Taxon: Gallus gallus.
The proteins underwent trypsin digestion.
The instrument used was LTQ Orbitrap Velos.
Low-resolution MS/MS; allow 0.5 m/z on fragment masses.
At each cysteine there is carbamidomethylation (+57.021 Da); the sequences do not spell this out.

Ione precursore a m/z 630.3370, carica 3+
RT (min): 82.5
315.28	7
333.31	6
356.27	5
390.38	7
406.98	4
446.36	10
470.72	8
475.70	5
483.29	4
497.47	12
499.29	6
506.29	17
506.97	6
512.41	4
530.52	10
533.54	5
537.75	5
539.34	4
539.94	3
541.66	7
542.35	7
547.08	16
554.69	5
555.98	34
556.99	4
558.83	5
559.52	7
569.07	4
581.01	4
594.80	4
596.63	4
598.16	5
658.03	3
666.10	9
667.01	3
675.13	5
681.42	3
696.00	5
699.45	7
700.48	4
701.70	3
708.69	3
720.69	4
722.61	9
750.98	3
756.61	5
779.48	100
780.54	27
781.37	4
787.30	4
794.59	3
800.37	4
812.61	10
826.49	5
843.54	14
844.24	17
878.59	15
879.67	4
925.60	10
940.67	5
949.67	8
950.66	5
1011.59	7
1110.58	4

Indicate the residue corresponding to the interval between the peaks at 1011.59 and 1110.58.
A difference of 98.99 is observed; it matches valine (V), residue mass 99.07.

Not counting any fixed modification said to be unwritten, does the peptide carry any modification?
No, none.

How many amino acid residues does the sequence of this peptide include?
The peptide is 18 residues long.

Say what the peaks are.
* 333.31 = y3 +EGK
* 446.36 = y4 +I
* 559.52 = y5 +L
* 779.48 = y7 +YG
* 878.59 = y8 +V
* 949.67 = y9 +A
* 696.00 = y13++
* 499.29 = b5
* 699.45 = b7 +EA
* 812.61 = b8 +L
* 940.67 = b9 +Q
* 1011.59 = b10 +A
* 506.29 = b10++
* 1110.58 = b11 +V
* 555.98 = b11++
* 666.10 = b13++ +YG
* 722.61 = b14++ +L
* 530.52 = y10-H2O++
* 681.42 = b7-H2O
* 497.47 = b10-H2O++
* 547.08 = b11-H2O++
* 843.54 = b16++ or y16-H2O++
* 700.48 = b7 M+1
* 780.54 = y7 M+1
* 879.67 = y8 M+1
* 950.66 = y9 M+1

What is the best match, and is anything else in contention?
#1 GKSPEEALQAVYGLIEGK - 99%

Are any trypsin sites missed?
1 (after K2).

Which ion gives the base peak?
The ion observed at m/z 779.48 is y7. It represents the last 7 residues (YGLIEGK), charge 1+.